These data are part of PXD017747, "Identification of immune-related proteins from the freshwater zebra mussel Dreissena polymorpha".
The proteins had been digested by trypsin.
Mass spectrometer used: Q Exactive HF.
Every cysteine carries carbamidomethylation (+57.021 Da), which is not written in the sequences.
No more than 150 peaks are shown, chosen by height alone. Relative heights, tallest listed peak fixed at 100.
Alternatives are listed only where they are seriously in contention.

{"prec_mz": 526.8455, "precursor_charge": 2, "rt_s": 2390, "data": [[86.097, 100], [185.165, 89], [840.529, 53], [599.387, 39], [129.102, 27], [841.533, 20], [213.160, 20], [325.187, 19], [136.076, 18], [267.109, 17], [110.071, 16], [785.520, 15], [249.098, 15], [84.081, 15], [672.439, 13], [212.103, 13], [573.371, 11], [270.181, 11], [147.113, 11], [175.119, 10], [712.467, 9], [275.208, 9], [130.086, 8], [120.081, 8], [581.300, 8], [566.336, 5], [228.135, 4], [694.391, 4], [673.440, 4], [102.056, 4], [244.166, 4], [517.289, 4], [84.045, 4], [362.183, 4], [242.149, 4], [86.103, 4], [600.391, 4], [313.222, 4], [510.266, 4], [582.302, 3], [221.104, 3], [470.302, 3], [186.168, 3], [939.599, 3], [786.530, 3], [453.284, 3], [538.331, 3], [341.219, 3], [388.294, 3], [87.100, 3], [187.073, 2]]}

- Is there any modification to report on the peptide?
  Nope.

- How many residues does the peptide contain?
  10 amino acid residues.

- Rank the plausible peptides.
  LVGALPNIKK (99%)

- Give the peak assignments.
  147.113 -> y1 | 275.208 -> y2 | 388.294 -> y3 | 599.387 -> y5 | 712.467 -> y6 | 840.529 -> y8 | 939.599 -> y9 | 470.302 -> y9^2 | 213.160 -> b2 | 270.181 -> b3 | 341.219 -> b4 | 129.102 -> y1-H2O | 130.086 -> y1-NH3 | 185.165 -> a2 | 313.222 -> a4 | 212.103 -> internal-PN | 228.135 -> internal-NI | 242.149 -> internal-GAL | 325.187 -> internal-LPN | 453.284 -> internal-PNIK | 84.081 -> immonium K-NH3 | 86.097 -> immonium L/I | 87.100 -> immonium L/I 13C | 186.168 -> a2 13C | 600.391 -> y5 13C | 841.533 -> y8 13C